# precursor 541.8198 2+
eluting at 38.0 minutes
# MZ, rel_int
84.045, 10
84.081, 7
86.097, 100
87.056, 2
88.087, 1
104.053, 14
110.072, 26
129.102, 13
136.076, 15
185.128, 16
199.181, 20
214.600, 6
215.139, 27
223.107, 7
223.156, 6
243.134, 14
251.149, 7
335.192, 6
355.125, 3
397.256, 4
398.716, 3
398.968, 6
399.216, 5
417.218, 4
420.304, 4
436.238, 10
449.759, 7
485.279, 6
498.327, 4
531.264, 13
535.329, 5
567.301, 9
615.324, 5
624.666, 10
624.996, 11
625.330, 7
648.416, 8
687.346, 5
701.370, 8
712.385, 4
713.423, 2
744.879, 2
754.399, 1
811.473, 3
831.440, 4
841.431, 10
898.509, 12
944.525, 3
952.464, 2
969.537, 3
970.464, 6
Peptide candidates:
1. LASYLDK(+8.01)VR(+10.01) (prob. 99%)
Modified residues: a heavy SILAC label on K7 and a heavy SILAC label on R9 | Chemical formula: C36[13C]12H81N7[15N]6O14 | Calculated mass: 1081.6251 Da | Mass error: -0.0 ppm | Matched intensity: 38% | Bonds covered: 7 of 8 | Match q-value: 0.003 | Neutral mass: 1081.625 Da
Fragment ions: 86.097 immonium L/I | 136.076 immonium Y | 185.128 b2 | 417.218 b4-H2O | 420.304 y3 | 449.759 b8++ | 485.279 y8++ | 535.329 y4 | 648.416 y5 | 811.473 y6 | 898.509 b8 | 969.537 y8

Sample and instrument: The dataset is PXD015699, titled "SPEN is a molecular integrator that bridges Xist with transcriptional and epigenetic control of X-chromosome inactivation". The sample was taken from Mus musculus. The study asks how the Xist-binding protein SPEN mediates gene silencing during X-chromosome loss of activity in mouse embryos and embryonic stem cells. Proteomics after GFP-trap pull-down from nuclear extracts was used to identify protein partners of SPEN's SPOC domain. Digestion enzyme: trypsin. Acquisition details: instrument Q Exactive HF-X, fragmentation HCD.